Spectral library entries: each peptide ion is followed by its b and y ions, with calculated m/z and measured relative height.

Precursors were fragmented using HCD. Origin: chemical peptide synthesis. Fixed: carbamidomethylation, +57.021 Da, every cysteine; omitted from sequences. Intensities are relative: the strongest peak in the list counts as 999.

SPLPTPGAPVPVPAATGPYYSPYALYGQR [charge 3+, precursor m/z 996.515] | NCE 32
175.119 178 y1
185.092 107 b2
298.176 204 b3
303.178 45 y2
360.199 213 y3
484.253 50 y8^2+
496.277 173 b5
523.262 234 y4
636.346 156 y5
650.351 33 b7
707.383 150 y6
721.388 242 b8
739.359 154 y12^2+
767.870 51 y13^2+
870.447 89 y7
917.509 557 b10
937.957 189 y17^2+
967.500 999 y8
987.491 52 y18^2+
1014.562 47 b11
1054.532 909 y9
1113.630 833 b12
1217.595 448 y10
1281.720 118 b14
1345.684 41 y26^2+
1352.757 84 b15
1380.658 89 y11
1453.805 82 b16
1477.711 502 y12
1510.826 123 b17
1534.733 277 y13
1635.780 156 y14
1706.817 39 y15
1874.907 71 y17

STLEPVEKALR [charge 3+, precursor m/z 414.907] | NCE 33
175.119 571 y1
189.087 136 b2
288.203 171 y2
358.227 67 y6^2+
359.240 267 y3
406.753 999 y7^2+
471.274 73 y8^2+
487.335 289 y4
527.816 36 y9^2+
616.378 677 y5
715.446 295 y6
812.499 727 y7
941.541 32 y8

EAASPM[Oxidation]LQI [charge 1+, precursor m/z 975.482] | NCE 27
260.160 23 y2
359.156 15 b4
373.245 47 y3
456.209 22 b5
520.280 18 y4
603.244 86 b6
617.333 999 y5
704.365 133 y6
716.328 142 b7
775.402 16 y7
844.387 125 b8